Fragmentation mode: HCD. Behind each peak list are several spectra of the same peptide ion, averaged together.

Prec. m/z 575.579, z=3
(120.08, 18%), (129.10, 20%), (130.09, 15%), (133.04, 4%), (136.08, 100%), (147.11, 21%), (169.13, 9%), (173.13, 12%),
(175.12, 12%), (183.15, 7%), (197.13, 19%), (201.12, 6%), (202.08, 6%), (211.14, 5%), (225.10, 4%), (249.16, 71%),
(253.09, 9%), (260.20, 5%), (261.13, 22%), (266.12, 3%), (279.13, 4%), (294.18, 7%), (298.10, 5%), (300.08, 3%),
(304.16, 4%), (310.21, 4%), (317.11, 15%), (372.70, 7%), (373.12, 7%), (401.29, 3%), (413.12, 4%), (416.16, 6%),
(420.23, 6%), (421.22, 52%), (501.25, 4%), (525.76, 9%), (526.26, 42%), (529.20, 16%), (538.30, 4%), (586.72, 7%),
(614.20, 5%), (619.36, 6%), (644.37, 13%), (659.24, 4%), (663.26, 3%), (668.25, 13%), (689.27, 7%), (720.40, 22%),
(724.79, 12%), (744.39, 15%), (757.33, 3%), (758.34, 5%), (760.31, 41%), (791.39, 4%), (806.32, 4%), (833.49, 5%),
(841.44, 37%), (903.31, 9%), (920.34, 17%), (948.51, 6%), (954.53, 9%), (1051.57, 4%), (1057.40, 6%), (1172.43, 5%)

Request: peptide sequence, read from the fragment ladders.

For the precursor at m/z 575.579 in charge state 3+, the neutral mass is 1723.715 Da.

The y ladder begins at 19.018 (water plus a proton) and is read from the C-terminus:
y1 147.11: +128.09 = K
y2 260.20: +113.09 = L/I
y 420.23: +160.03 = maybe C + G; order not shown
y 663.26: +243.03 = Y(+79.97)
y 760.31: +97.05 = P
y 920.34: +160.03 = maybe C + G; order not shown
y 1057.40: +137.06 = H
y 1172.43: +115.03 = D
Step from the last y ion to MH+: 552.29 = an unassigned stretch

That gives [552.29 Da]DH[160.03 Da]PY[Phospho][160.03 Da]LK; these steps do not settle the rest. L = Leu or Ile.

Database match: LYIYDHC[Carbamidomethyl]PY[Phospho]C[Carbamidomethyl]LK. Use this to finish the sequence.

LYIY weighs 552.295, for the gap of 552.29.
C[Carbamidomethyl] weighs 160.031, for the gap of 160.03.
C[Carbamidomethyl] weighs 160.031, for the gap of 160.03.
Total: 1723.714 Da calculated, 1723.715 Da from the precursor.

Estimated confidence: 0.99
Annotated peaks:
* 129.10 = y1-H2O
* 130.09 = y1-NH3
* 133.04 = immonium C(cam)
* 136.08 = immonium Y
* 147.11 = y1
* 225.10 = int(DH-CO)
* 249.16 = a2
* 253.09 = int(DH)
* 260.20 = y2
* 298.10 = int(HC[Carbamidomethyl])
* 413.12 = int(DHC[Carbamidomethyl])
* 416.16 = int(YDH)
* 420.23 = y3
* 529.20 = y7²⁺
* 586.72 = y8²⁺
* 614.20 = int(PY[Phospho]C[Carbamidomethyl]L)
* 659.24 = y9-H2O²⁺
* 663.26 = y4
* 668.25 = y9²⁺
* 724.79 = y10²⁺
* 760.31 = y5
* 806.32 = y11²⁺
* 903.31 = y6-NH3
* 920.34 = y6
* 1057.40 = y7
* 1172.43 = y8